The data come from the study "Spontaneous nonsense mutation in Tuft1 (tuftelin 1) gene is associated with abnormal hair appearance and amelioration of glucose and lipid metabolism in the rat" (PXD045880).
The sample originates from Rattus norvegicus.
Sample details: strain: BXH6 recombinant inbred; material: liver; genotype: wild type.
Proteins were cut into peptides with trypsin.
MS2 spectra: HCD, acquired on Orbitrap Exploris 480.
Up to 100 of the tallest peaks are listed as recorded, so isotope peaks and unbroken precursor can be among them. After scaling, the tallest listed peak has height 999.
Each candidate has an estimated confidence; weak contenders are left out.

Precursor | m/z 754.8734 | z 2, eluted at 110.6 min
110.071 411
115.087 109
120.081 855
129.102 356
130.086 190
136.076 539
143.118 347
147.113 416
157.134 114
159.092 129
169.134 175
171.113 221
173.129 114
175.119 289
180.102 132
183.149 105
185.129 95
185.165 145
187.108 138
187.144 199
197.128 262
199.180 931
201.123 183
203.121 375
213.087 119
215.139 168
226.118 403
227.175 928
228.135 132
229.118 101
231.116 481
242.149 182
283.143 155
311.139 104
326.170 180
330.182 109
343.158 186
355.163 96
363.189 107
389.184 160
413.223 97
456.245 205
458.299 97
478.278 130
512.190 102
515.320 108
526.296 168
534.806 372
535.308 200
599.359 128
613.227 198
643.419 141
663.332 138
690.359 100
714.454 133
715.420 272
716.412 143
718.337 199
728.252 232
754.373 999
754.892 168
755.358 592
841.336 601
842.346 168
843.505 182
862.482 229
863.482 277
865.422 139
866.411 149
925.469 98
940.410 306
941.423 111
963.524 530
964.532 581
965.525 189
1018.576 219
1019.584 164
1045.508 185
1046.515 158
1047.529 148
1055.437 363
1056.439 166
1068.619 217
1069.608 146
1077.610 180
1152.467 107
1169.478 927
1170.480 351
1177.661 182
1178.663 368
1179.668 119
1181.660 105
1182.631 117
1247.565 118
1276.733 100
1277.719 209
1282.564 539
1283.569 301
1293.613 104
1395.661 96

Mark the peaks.
m/z 147.113: y1 +K
m/z 363.189: y3 +SE
m/z 512.190: y4 +C[+45.9877]
m/z 613.227: y5 +T
m/z 728.252: y6 +D
m/z 841.336: y7 +L
m/z 940.410: y8 +V
m/z 1055.437: y9 +D
m/z 1169.478: y10 +N
m/z 1282.564: y11 +I
m/z 1395.661: y12 +L
m/z 227.175: b2 +LL
m/z 129.102: y1-H2O
m/z 130.086: y1-NH3
m/z 1152.467: y10-NH3
m/z 199.180: a2
m/z 343.158: int(IND)
m/z 456.245: int(LIND)
m/z 842.346: y7 M+1
m/z 1056.439: y9 M+1
m/z 1170.480: y10 M+1
m/z 1283.569: y11 M+1

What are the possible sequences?
- LLINDVLDTC[+45.9877]SEK (0.99)
Apparently also in the isolation window: MVVTLTFGDVVAVR, 2+, precursor 753.92. Ions: y1 175.119, b2 231.116, b3 330.182, y8 862.482, y9 963.524, y11 1177.661, y12 1276.733